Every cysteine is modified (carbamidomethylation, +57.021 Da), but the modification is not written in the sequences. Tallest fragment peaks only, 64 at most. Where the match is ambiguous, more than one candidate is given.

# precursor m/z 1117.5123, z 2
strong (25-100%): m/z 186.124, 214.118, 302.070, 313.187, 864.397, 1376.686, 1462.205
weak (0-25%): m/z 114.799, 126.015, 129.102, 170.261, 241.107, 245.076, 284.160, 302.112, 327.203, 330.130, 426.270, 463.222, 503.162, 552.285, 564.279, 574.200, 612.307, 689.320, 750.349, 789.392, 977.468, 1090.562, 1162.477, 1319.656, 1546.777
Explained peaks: y5 (463.222); y6 +T (564.279); y7 +W (750.349); y8 +N (864.397); y9 +L (977.468); y10 +I (1090.562); y12 +TQ (1319.656); y13 +G (1376.686); y15 +GL (1546.777); b2 +DE (245.076); b4 +EE (503.162); b5 +A (574.200); internal EEA (330.130)
Interpretation: DEEEANGLGTQILNWTSGGSR 0.90
Mods: none
Share of listed intensity explained: 34%
Bonds covered: 12 of 20
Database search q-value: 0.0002

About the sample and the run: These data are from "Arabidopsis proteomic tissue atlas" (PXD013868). organism=Arabidopsis thaliana. Experimental condition: strain: Columbia-0; genotype: wild type. The protein sample was treated with trypsin for digestion. Measured on Q Exactive HF (HCD).